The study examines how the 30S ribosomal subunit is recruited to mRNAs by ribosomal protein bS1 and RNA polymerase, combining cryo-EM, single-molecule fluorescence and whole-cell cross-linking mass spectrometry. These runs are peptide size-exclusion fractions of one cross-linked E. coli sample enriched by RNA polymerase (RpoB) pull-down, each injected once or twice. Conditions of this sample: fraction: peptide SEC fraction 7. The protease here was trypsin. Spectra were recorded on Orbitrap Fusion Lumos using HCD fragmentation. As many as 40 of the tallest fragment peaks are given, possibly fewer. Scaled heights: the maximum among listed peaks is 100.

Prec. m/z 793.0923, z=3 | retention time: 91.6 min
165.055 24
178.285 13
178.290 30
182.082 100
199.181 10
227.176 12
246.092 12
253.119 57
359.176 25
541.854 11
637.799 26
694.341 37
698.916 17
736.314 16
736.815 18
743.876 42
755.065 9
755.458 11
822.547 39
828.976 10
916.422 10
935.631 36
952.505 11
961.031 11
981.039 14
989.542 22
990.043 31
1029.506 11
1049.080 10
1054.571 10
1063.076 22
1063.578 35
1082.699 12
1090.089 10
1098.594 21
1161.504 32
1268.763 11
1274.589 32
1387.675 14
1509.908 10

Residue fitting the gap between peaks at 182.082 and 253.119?
The two peaks differ by 71.037; this matches alanine (A), residue mass 71.037.

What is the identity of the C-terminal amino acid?
Tyrosine, Y.

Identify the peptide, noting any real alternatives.
ILGLKPTVIFADQIM(ox)YTGFAY (prob. 0.99)

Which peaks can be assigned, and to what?
182.082 = y1, 253.119 = y2, 822.547 = b8, 935.631 = b9, 1063.578 = b19^2 iso1, 990.043 = b18^2 iso1, 989.542 = b18^2, 1063.076 = b19^2, 1098.594 = b20^2, 698.916 = b13^2, 227.176 = b2, 1082.699 = b10, 541.854 = b10^2, 755.458 = b14^2, 961.031 = b17^2, 1268.763 = b12, 199.181 = a2, 1090.089 = b20-17^2, 1509.908 = b14, 828.976 = b15^2, 1054.571 = b19-17^2

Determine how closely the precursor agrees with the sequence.
Theoretical m/z 793.0886; mass error +4.7 ppm.